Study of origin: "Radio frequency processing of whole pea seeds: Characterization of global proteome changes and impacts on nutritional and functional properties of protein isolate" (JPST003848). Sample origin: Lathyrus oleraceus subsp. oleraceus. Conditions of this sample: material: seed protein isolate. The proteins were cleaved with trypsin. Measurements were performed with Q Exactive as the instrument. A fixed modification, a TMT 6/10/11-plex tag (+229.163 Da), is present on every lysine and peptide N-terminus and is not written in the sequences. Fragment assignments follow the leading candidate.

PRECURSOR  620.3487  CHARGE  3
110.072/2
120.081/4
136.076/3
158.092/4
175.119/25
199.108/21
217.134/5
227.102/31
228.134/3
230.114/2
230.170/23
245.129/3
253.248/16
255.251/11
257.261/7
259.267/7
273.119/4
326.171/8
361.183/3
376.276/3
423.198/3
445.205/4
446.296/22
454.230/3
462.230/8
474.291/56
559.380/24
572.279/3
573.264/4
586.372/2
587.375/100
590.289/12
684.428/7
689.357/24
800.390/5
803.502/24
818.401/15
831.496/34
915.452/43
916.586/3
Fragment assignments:
587.375	b3+
474.291	b2+
915.452	y8+
831.496	b5+
227.102	internal-PE
175.119	y1+
803.502	a5+
689.357	y6+
559.380	a3+
230.170	whole tag
446.296	a2+
199.108	internal-PE-CO
818.401	y7+
590.289	y5+
462.230	y4+
326.171	internal-PEV
684.428	b4+
800.390	y7-H2O+
217.134	internal-PF-CO
158.092	y1-NH3+
573.264	y5-NH3+
120.081	immonium F
445.205	y4-NH3+
273.119	y2-NH3+
228.134	internal-VQ
572.279	y5-H2O+
361.183	y3+
454.230	internal-PEVQ
245.129	internal-PF
230.114	internal-QT
Hits:
* PFLPFLPEVQTADR [firm, 99%]
Molecular formula: C85[13C]4H136N19[15N]O23 | Mass error: +2.7 ppm | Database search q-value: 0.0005 | Stretches of unproven order: P1-F2, A12-D13